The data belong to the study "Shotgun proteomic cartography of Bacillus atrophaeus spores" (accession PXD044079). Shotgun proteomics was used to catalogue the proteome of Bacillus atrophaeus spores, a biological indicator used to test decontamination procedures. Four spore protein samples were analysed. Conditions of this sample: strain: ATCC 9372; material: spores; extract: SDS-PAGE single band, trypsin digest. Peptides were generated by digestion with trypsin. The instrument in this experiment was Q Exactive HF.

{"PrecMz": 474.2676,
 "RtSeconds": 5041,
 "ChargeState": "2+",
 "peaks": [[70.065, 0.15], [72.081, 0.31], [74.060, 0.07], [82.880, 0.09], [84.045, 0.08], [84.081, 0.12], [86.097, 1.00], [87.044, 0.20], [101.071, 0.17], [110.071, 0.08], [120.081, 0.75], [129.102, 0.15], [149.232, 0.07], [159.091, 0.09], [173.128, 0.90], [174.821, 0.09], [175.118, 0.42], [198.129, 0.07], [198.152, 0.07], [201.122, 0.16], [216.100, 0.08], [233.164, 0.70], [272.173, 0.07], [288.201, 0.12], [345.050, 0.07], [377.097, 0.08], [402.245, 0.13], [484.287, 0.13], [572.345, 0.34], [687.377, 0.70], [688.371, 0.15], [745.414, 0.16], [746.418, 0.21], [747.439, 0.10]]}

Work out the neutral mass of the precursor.
Take the m/z, subtract 1.00728, multiply what remains by 2, and you get 946.521 Da.

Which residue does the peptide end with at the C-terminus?
R, arginine.

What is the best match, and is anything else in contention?
FIDGILNR
Reliability: fairly high

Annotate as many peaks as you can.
{"y1": 175.118, "y3": 402.245, "y5": 572.345, "y6": 687.377, "a2": 233.164, "imm. L/I": 86.097, "imm. F": 120.081}